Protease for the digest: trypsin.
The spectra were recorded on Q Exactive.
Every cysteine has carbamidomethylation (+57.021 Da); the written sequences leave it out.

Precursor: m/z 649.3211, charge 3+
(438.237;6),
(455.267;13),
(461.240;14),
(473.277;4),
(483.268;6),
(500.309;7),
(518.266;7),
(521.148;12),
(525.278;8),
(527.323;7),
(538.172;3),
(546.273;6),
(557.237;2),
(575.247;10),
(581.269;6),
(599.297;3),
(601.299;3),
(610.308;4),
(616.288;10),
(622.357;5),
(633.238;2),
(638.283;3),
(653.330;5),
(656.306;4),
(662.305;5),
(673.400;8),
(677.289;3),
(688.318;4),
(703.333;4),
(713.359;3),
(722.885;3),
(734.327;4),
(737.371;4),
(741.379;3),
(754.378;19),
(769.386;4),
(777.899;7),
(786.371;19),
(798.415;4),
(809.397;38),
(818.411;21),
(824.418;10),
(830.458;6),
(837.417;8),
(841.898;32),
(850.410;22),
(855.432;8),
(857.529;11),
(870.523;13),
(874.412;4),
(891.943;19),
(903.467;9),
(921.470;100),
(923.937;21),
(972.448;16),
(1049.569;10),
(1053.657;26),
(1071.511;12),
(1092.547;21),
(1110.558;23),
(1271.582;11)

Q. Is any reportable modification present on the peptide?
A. Yep: oxidation on M4 and oxidation on M5.

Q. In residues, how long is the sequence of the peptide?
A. A total of 16 residues.

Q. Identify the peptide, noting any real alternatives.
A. VFQM[+15.9949]M[+15.9949]DLKPSDQFISK, 0.99

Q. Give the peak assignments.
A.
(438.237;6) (none),
(455.267;13) (none),
(461.240;14) (y8²⁺),
(473.277;4) (none),
(483.268;6) (none),
(500.309;7) (none),
(518.266;7) (none),
(521.148;12) (none),
(525.278;8) (y9²⁺),
(527.323;7) (none),
(538.172;3) (none),
(546.273;6) (none),
(557.237;2) (none),
(575.247;10) (internal-PSDQF),
(581.269;6) (none),
(599.297;3) (none),
(601.299;3) (none),
(610.308;4) (none),
(616.288;10) (none),
(622.357;5) (y5),
(633.238;2) (none),
(638.283;3) (none),
(653.330;5) (none),
(656.306;4) (none),
(662.305;5) (none),
(673.400;8) (none),
(677.289;3) (none),
(688.318;4) (none),
(703.333;4) (none),
(713.359;3) (none),
(722.885;3) (none),
(734.327;4) (none),
(737.371;4) (y6),
(741.379;3) (none),
(754.378;19) (y13-CH4SO²⁺),
(769.386;4) (none),
(777.899;7) (none),
(786.371;19) (y13²⁺),
(798.415;4) (none),
(809.397;38) (none),
(818.411;21) (y14-CH4SO²⁺),
(824.418;10) (y7),
(830.458;6) (none),
(837.417;8) (none),
(841.898;32) (y14-NH3²⁺),
(850.410;22) (y14²⁺),
(855.432;8) (none),
(857.529;11) (none),
(870.523;13) (none),
(874.412;4) (none),
(891.943;19) (y15-CH4SO²⁺),
(903.467;9) (y8-H2O),
(921.470;100) (y8),
(923.937;21) (y15²⁺),
(972.448;16) (none),
(1049.569;10) (y9),
(1053.657;26) (none),
(1071.511;12) (none),
(1092.547;21) (none),
(1110.558;23) (none),
(1271.582;11) (none)

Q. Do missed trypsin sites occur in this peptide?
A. No missed sites.

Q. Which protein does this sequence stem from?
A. ABC transporter B family member 26, chloroplastic (ABCB26, Q8RY46), residues 429 to 444 (shared; other genes: 1).